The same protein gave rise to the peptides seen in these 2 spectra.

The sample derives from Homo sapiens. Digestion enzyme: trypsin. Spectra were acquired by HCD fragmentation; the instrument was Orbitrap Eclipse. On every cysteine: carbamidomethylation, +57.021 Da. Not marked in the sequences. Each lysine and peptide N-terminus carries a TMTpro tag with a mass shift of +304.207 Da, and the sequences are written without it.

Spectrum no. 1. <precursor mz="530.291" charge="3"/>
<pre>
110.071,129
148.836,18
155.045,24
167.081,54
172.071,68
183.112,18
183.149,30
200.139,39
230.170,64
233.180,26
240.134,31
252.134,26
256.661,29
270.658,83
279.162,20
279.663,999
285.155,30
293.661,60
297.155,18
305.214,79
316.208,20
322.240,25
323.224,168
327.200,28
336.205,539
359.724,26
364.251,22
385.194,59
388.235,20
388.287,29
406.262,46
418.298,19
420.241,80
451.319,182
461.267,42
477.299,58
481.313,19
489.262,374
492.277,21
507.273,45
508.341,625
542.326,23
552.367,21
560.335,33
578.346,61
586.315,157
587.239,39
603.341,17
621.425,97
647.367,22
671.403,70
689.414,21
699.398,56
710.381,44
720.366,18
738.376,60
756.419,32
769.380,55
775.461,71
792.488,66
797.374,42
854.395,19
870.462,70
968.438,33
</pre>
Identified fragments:
285.155 internal-IGN
305.214 whole tag
359.724 y4-NH3++
388.235 y5-NH3++
420.241 b1+
451.319 y1+
489.262 b2-H3PO4+
508.341 y2+
586.315 b3-H3PO4+
587.239 b2+
621.425 y3+
699.398 b4-H3PO4+
756.419 b5-H3PO4+
769.380 a4+
775.461 y5-NH3+
792.488 y5+
797.374 b4+
854.395 b5+
870.462 b6-H3PO4+
968.438 b6+
Top hit: DS(+79.97)PIGNLGK
Assignment confidence: almost certain, 99%

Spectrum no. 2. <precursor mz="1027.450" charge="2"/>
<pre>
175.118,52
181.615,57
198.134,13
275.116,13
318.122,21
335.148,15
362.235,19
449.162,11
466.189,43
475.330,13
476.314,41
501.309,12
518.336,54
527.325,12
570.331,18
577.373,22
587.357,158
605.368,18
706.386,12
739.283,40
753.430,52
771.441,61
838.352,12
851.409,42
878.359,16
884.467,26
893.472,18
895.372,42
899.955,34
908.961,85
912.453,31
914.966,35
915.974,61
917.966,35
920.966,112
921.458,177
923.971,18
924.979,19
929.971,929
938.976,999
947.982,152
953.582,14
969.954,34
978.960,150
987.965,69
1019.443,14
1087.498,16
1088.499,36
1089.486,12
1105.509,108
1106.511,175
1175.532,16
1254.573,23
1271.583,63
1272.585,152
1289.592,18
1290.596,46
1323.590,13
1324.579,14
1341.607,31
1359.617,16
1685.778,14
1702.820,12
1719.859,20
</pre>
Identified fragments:
175.118 y1+
318.122 y2-NH3+
335.148 y2+
362.235 b1+
449.162 y3-NH3+
466.189 y3+
501.309 b2-NH3+
518.336 b2+
587.357 b3-H3PO4+
739.283 y6+
838.352 y7+
851.409 b5-H3PO4+
895.372 y8+
1087.498 y10-H2O+
1105.509 y10+
1271.583 y12-H3PO4+
Top hit: GRS(+79.97)PS(+79.97)PIGVGSEMCR
Assignment confidence: almost certain, 99%

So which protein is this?
Microtubule cross-linking factor 1 (MTCL1, Q9Y4B5).